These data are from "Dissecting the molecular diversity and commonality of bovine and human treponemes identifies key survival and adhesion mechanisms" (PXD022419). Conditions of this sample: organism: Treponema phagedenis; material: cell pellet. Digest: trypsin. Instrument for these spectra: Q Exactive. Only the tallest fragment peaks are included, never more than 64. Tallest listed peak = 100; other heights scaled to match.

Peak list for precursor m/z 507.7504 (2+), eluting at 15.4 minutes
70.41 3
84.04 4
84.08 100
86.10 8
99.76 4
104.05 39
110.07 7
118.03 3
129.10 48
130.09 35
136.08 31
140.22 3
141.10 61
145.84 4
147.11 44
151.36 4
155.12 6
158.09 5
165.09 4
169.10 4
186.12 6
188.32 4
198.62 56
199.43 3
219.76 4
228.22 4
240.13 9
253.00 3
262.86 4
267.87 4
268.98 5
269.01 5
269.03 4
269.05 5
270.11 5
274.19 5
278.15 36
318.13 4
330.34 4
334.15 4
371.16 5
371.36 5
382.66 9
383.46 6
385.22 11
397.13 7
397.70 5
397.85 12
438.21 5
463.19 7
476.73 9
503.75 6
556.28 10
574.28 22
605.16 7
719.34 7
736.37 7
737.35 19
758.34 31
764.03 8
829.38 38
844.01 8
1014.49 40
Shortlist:
1) K(cam)ASETYMK [80%]
2) (cam)-KASETYMK [10%]
Positional isomers that this scan does not fully resolve.
Fragment assignments for the first candidate: 147.11 y1; 278.15 y2; 758.34 y6; 829.38 y7; 574.28 b5; 737.35 b6; 129.10 y1-H2O; 130.09 y1-NH3; 371.16 y6-NH3++; 240.13 b2-NH3; 556.28 b5-H2O; 1014.49 parent; 318.13 internal SET; 84.04 Imm-E-H2O; 84.08 Imm-K-NH3; 104.05 Imm-M; 136.08 Imm-Y